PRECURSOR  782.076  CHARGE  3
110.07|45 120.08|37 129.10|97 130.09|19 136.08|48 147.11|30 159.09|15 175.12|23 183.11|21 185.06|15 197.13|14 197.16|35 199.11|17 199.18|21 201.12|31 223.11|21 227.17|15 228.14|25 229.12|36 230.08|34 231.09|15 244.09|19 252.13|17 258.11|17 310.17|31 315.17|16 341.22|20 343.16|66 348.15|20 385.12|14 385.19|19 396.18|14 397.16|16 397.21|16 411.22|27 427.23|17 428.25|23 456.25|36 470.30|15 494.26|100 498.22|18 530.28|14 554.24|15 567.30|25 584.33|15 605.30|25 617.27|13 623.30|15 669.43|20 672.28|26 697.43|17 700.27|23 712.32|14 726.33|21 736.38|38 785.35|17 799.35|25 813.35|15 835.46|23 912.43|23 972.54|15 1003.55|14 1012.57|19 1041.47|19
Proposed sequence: KILDNLISDLSC(cam)HVIEPSYK, probability 99%
Modified residues: carbamidomethylation on C12
Molecular formula: C104H170N26O33S
Theoretical neutral mass: 2343.2144 Da
Share of listed intensity explained: 45%
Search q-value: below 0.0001
Taxon: Oryctolagus cuniculus
Measured neutral mass: 2343.206 Da
Order taken from the database: K1-D4, I7-D9, L10-H13
Matched peaks: y4 (494.26) | y1-H2O (129.10) | immonium Y (136.08) | immonium H (110.07) | y6 (736.38) | y2 (310.17) | y1 (147.11) | b5-NH3 (567.30) | y5-H2O (605.30) | internal NLIS (428.25) | y7 (835.46) | internal PSY (348.15) | internal NLI (341.22) | a6 (669.43) | b9 (1012.57) | y1-NH3 (130.09) | internal LSC(cam)H (498.22) | b6 (697.43) | y3++ (199.11) | internal C(cam)HV (397.16) | y3 (397.21) | b4 (470.30) | b5 (584.33) | y5 (623.30)

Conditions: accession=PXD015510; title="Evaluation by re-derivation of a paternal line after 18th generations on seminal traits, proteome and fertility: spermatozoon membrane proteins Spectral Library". Taxonomy: Oryctolagus cuniculus cuniculus. The study asks whether 18 generations of selection for daily growth in a paternal rabbit line changed seminal traits, seminal plasma and sperm proteome, and fertility, comparing two groups re-derived from vitrified embryos. This dataset is the spectral library for spermatozoon membrane proteins, built from a pool of all membrane samples. Sample conditions: strain: paternal line R; material: spermatozoa. Proteins were proteolysed with trypsin. These spectra were measured on TripleTOF 5600.